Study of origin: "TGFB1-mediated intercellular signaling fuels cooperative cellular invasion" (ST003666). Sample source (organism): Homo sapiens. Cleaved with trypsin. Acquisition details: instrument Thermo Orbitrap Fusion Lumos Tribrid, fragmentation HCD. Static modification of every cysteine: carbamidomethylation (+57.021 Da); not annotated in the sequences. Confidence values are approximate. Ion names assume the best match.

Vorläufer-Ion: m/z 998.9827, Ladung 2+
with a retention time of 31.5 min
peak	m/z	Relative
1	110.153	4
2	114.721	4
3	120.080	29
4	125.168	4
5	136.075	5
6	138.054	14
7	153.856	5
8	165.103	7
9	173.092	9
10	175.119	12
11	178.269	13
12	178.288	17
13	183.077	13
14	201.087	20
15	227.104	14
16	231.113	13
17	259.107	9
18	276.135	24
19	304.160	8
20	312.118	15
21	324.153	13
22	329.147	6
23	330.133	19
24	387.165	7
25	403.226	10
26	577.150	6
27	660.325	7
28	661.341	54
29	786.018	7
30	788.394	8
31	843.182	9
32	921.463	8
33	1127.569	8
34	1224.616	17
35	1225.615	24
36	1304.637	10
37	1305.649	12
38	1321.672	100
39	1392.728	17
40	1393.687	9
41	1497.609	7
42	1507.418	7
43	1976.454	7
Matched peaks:
- 175.119: y1+
- 304.160: y2+
- 403.226: y3+
- 660.325: y5+
- 788.394: y6+
- 1127.569: y9+
- 1224.616: y10+
- 1321.672: y11+
- 661.341: y11++
- 1392.728: y12+
- 201.087: b2+
- 330.133: b3+
- 1304.637: y11-NH3+
- 183.077: b2-H2O+
- 312.118: b3-H2O+
- 173.092: a2+
- 227.104: int. PE
- 276.135: int. FQ
- 324.153: int. PPE
- 120.080: immonium F
- 1225.615: y10+ 13C
- 1305.649: y11-NH3+ 13C
Interpretation: EAEFQAPPEPIQQEVER
Conf.: high
Molecular formula: C87H133N23O31; Mass error: -1.5 ppm; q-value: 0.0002; Protein: Golgi integral membrane protein 4 (GOLIM4, O00461); Location: 311-327; Protein's organism: Homo sapiens; Neutral mass: 1995.951 Da; Order not fixed by the main ion series: E1-A2, F4-Q5, E9-I11, Q13-E14